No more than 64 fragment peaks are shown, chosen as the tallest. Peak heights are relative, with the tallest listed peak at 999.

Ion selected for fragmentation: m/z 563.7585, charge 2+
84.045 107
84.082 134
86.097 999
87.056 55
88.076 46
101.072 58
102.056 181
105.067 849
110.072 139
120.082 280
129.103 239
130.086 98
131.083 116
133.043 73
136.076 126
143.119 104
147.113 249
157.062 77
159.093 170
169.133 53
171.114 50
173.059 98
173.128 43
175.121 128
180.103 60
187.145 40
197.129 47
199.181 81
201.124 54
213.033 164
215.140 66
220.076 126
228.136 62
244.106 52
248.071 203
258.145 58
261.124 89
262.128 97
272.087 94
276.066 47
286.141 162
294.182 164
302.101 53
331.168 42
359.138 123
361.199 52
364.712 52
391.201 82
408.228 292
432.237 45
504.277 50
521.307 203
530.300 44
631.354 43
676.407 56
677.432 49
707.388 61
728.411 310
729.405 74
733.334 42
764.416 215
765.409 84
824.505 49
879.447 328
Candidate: SC(+57.02)DGWLNFK, 99%
Elemental formula: C50H71N13O15S; Theoretical neutral mass: 1125.4913 Da; Matched intensity: 50%; Cleavages seen: 7 of 8; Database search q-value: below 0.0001
Marked peaks: immonium K-NH3 (84.082) | immonium L/I (86.097) | immonium N (87.056) | immonium F (120.082) | y1-H2O+ (129.103) | y1-NH3+ (130.086) | immonium C(cam) (133.043) | y1+ (147.113) | immonium W (159.093) | a2+ (220.076) | int LN (228.136) | b2+ (248.071) | int C(+57.02)D (276.066) | y2+ (294.182) | int DGW (359.138) | y3-NH3+ (391.201) | y3+ (408.228) | y4-NH3+ (504.277) | y4+ (521.307) | y5+ (707.388) | y6+ (764.416) | y7+ (879.447)

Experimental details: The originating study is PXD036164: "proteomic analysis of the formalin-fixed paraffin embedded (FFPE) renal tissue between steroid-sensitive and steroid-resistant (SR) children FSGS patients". The analysed material came from Homo sapiens. Sample conditions: material: kidney biopsy, formalin-fixed paraffin-embedded; clinical group: focal segmental glomerulosclerosis (children). Protease for the digest: trypsin. The measurements used Q Exactive HF as the mass spectrometer and HCD for fragmentation.